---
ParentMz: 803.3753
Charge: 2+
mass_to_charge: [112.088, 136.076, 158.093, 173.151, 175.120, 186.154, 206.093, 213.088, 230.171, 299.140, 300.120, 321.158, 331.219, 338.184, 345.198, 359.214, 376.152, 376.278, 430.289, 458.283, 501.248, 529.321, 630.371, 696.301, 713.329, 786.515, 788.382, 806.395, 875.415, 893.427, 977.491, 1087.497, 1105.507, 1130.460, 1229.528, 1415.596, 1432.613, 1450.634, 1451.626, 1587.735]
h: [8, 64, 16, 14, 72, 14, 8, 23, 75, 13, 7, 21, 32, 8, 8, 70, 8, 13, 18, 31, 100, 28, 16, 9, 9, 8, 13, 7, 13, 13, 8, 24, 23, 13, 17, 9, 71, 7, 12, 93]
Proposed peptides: no reliable match

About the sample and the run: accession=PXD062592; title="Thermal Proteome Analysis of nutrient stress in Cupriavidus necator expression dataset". The sample was obtained from Cupriavidus necator H16. Conditions of this sample: strain: H16; material: cells. The digestion used trypsin. The measurements were made on Q Exactive. The peak lists were processed by MaxQuant, which moves fragments of known charge to their 1+ m/z.